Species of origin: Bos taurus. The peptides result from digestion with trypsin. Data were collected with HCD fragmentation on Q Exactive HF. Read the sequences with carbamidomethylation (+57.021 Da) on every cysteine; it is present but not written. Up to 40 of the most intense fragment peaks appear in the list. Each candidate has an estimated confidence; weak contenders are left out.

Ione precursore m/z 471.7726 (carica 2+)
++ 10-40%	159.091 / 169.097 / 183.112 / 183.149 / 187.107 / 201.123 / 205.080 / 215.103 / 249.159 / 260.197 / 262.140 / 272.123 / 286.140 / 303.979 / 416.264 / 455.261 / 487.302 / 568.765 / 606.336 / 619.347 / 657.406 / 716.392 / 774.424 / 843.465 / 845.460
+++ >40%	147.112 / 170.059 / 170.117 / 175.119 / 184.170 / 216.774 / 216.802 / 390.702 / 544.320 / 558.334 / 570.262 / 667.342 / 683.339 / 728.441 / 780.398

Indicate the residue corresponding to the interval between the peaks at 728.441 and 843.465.
The gap amounts to 115.024; the matching residue is aspartate (D) at residue mass 115.027.

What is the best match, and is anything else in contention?
1. VDGLAALQR | 0.99

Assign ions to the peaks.
175.12 (y1), 187.11 (a2), 215.10 (b2), 272.12 (b3), 416.26 (y3), 487.30 (y4), 558.33 (y5), 728.44 (y7), 843.47 (y8)

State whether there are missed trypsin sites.
Count: 0.

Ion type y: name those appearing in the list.
y1, y3, y4, y5, y7 and y8.